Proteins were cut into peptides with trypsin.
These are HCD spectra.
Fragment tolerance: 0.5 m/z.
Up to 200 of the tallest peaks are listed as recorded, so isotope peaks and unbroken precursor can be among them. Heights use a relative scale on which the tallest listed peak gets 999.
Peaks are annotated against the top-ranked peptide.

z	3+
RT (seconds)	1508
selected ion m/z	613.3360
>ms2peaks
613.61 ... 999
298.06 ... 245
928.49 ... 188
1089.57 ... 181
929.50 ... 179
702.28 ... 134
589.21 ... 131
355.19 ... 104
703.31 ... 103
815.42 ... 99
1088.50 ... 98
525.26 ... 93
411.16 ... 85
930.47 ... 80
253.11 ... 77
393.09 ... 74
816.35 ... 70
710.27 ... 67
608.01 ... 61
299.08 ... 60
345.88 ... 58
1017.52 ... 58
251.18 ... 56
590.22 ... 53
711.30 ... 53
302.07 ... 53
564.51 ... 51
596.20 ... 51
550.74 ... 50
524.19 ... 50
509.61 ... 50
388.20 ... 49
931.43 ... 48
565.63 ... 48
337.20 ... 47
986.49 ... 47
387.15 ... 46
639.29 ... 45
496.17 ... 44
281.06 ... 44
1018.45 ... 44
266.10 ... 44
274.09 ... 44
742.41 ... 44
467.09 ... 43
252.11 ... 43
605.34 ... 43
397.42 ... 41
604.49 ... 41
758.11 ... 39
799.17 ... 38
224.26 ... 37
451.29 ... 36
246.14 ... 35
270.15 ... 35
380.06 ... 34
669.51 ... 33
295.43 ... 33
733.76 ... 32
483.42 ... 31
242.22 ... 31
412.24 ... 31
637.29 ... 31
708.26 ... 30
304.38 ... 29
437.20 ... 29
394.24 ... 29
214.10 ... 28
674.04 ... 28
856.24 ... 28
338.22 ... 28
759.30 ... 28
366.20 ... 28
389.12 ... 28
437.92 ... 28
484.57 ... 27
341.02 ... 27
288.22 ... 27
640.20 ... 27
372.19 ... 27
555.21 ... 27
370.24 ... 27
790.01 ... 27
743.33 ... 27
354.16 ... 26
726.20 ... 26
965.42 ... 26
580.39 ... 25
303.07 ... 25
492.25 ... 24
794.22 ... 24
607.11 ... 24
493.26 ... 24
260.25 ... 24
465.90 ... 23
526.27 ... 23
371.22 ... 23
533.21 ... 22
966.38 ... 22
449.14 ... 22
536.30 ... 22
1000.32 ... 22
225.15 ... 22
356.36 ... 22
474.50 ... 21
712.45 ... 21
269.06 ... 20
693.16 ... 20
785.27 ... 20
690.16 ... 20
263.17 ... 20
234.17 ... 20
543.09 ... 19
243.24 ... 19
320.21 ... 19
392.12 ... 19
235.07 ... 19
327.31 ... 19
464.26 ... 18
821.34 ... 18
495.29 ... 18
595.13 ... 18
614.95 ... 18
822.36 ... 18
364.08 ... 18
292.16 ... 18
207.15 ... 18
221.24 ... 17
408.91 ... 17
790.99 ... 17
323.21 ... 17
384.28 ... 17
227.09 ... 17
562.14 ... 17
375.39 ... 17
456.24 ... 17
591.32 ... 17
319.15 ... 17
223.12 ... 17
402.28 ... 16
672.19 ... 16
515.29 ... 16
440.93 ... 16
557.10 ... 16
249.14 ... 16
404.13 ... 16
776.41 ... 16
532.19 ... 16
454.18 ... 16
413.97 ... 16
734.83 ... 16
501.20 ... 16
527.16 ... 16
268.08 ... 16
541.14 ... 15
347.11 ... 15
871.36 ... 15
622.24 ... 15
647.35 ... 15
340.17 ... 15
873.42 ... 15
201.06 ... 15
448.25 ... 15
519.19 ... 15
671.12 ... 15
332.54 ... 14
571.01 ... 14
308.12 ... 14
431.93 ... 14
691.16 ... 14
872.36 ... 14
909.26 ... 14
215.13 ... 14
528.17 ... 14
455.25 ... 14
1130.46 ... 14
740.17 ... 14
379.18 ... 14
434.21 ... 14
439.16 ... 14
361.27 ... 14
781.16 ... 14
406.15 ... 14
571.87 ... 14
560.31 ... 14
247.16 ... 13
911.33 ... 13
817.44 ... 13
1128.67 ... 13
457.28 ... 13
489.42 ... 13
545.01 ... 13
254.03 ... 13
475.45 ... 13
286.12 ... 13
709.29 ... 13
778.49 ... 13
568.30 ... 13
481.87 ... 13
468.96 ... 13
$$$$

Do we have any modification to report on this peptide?
No, nothing to report.

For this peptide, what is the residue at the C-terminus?
It is lysine (K).

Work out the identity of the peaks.
214.10 a2, 260.25 y2, 337.20 b3-H2O, 355.19 b3, 356.36 b3+i, 370.24 y3-H2O, 388.20 y3, 411.16 b7^2 or y11^3, 465.90 y8^2, 483.42 b9^2, 492.25 b4, 525.26 y4, 526.27 y4+i, 639.29 y5, 674.04 y12^2, 710.27 y6, 742.41 y13^2, 873.42 y7, 965.42 b9, 1017.52 y9, 1018.45 y9+i, 1130.46 y10

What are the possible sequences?
KIIHDTLSGYANHQIK, probability 99%

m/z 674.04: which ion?
You are looking at y12^2 at m/z 674.04, which corresponds to the last 12 residues (DTLSGYANHQIK), charge 2+.

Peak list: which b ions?
b3, b4 and b9.

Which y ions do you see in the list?
y2, y3, y4, y5, y6, y7, y8, y9, y10, y12 and y13.